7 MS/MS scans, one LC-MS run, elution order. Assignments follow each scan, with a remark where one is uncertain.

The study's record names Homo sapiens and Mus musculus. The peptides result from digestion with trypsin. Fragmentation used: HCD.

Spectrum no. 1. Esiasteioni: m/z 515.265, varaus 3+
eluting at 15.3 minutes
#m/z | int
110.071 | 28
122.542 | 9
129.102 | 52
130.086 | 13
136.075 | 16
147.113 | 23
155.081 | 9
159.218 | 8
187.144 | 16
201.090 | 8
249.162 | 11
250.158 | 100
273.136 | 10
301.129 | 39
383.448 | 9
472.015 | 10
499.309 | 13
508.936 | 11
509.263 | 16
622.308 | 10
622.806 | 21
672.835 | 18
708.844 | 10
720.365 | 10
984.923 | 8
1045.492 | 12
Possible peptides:
1. KATGVSAEDADPRAR	60%
Measured neutral mass: 1542.773 Da
What each peak is: y_4^2 250.158, y_13^2 672.835, prec-H2O^3 509.263, y_4 499.309, b_11 1045.492, y_12^2 622.308

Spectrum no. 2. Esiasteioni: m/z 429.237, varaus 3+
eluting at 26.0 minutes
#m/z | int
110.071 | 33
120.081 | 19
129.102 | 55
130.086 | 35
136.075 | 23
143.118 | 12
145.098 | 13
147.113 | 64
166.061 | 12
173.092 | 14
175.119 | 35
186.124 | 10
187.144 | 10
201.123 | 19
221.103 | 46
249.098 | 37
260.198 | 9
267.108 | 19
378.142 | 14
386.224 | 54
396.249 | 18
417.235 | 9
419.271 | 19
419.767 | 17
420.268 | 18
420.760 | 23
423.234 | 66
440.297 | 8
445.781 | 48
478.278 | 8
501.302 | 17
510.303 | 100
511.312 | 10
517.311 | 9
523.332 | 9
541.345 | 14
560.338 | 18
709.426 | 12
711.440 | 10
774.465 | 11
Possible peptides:
1. EHEVTIFVRR	90%
Mods: none; Formula: C57H92N18O16; Theoretical neutral mass: 1284.6939 Da; Measured neutral mass: 1284.689 Da
What each peak is: y_8^2 510.303, prec-H2O^3 423.234, y_9^3 386.224, y_7^2 445.781, b_2-H2O 249.098, y_1 175.119, immonium H 110.071, b_2 267.108, immonium F 120.081, internal VT 201.123, y_6^2 396.249, y_8-H2O^2 501.302, b_3-H2O 378.142, y_6-NH3 774.465

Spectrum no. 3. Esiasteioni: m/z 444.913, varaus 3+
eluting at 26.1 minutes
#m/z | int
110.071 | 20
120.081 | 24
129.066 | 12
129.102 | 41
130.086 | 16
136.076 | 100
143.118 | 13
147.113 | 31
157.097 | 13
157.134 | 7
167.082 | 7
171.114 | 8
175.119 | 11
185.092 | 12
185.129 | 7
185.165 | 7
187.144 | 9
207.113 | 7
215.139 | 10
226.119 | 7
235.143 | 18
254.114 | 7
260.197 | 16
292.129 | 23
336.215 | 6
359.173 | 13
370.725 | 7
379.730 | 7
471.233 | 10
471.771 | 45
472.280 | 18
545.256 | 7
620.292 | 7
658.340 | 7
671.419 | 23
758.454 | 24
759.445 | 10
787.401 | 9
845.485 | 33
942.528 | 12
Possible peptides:
1. GAYVPSSPTRLGK	99%
Mods: none; Formula: C59H97N17O18; Theoretical neutral mass: 1331.7197 Da; Measured neutral mass: 1331.717 Da
What each peak is: immonium Y 136.076, y_9^2 471.771, y_1-H2O 129.102, y_8 845.485, y_1 147.113, y_7 758.454, y_6 671.419, b_3 292.129, y_1-NH3 130.086, internal PS-CO 157.097, internal LG-CO 143.118, b_2 129.066, y_9 942.528, internal PS 185.092, internal LG 171.114, y_7-H2O^2 370.725, internal PS-H2O 167.082, y_7^2 379.730, y_6^2 336.215

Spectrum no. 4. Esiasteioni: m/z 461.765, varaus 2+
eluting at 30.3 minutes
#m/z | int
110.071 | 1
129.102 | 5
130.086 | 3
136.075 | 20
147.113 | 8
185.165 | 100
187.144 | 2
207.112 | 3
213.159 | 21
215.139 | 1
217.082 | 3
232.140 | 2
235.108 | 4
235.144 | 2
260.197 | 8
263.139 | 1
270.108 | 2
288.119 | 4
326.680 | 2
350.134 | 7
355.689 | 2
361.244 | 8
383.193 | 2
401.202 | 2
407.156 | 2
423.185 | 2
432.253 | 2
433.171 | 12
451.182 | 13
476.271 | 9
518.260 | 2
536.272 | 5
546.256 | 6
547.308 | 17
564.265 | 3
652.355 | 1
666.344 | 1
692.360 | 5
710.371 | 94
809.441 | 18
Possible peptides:
1. LVYADTIK	99%
Mods: none; Formula: C43H71N9O13; Theoretical neutral mass: 921.5171 Da; Measured neutral mass: 921.515 Da
What each peak is: a_2 185.165, y_6 710.371, b_2 213.159, immonium Y 136.075, y_7 809.441, y_5 547.308, internal YADT 451.182, y_4 476.271, y_1 147.113, y_3 361.244, y_2 260.197, internal YAD 350.134, y_6-H2O 692.360, y_1-H2O 129.102, internal YA 235.108, internal ADT 288.119, y_1-NH3 130.086, internal DT 217.082, internal YA-CO 207.112, internal VY-CO 235.144, y_6^2 355.689, internal ADT-H2O 270.108, internal ADTI 401.202, internal TI-CO 187.144, internal VY 263.139, internal TI 215.139

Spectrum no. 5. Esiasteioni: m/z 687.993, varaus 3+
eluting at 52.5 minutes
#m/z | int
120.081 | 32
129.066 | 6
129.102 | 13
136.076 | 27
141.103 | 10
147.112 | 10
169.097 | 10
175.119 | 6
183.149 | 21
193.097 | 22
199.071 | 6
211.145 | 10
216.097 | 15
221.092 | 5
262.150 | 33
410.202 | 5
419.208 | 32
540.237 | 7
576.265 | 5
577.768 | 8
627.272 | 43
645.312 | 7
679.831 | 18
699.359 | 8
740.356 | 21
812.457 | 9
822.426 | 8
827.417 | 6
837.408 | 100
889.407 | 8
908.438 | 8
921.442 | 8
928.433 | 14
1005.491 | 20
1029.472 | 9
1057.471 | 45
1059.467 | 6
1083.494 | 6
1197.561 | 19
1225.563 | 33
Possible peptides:
1. GYFQRFEEPAPLSYDSR	99%
Mods: none; Formula: C94H132N24O29; Theoretical neutral mass: 2060.9592 Da; Measured neutral mass: 2060.957 Da
What each peak is: y_7 837.408, b_8 1057.471, y_5 627.272, y_2 262.150, b_10 1225.563, immonium F 120.081, y_7^2 419.208, immonium Y 136.076, a_2 193.097, y_6 740.356, internal PL-CO 183.149, y_9 1005.491, a_10 1197.561, b_7 928.433, internal PA-CO 141.103, internal PL 211.145, internal PA 169.097, a_8 1029.472, b_9^2 577.768, y_8 908.438, y_15^2 921.442, y_4 540.237, y_1 175.119, internal PLSYD 576.265, b_2 221.092, y_7-H2O^2 410.202

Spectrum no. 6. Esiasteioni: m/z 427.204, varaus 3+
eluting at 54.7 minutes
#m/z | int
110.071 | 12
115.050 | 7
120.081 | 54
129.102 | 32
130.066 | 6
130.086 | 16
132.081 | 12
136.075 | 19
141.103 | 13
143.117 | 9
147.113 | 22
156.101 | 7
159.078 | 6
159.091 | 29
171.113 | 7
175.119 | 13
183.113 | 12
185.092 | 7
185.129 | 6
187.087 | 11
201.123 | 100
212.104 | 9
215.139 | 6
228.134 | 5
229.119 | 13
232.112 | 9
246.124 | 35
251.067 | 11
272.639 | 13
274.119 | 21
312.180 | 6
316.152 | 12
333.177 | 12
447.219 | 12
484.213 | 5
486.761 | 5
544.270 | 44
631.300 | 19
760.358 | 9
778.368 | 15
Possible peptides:
1. DISWFSPNGEK	99%
Mods: none; Formula: C58H82N14O19; Theoretical neutral mass: 1278.5881 Da; Measured neutral mass: 1278.590 Da
What each peak is: a_2 201.123, immonium F 120.081, y_5 544.270, internal SW-CO 246.124, y_1-H2O 129.102, immonium W 159.091, y_1 147.113, internal SW 274.119, y_6 631.300, y_1-NH3 130.086, y_7 778.368, b_2 229.119, y_5^2 272.639, y_3 333.177, b_3 316.152, y_4 447.219, y_7-H2O 760.358, internal PN 212.104, internal SP 185.092, y_2-NH3^2 130.066, b_4-H2O 484.213

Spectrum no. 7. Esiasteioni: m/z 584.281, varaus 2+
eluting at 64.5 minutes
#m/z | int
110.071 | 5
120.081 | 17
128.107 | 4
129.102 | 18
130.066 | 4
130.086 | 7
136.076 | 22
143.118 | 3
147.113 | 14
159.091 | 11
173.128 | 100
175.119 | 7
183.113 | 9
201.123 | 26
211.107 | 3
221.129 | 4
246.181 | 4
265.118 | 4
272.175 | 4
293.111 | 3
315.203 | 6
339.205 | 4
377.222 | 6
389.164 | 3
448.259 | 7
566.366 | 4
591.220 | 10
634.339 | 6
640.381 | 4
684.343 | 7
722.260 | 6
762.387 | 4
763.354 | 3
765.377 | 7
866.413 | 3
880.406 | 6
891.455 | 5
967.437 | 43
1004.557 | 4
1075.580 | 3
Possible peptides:
1. SISDMWAMVK	99%
Mods: none; Formula: C51H82N12O15S2; Theoretical neutral mass: 1166.5464 Da; Measured neutral mass: 1166.547 Da
What each peak is: a_2 173.128, y_8 967.437, b_2 201.123, y_1-H2O 129.102, y_1 147.113, immonium W 159.091, b_2-H2O 183.113, y_6 765.377, y_4 448.259, y_1-NH3 130.086, y_3 377.222, y_7 880.406, y_5 634.339, y_2 246.181, internal MWA 389.164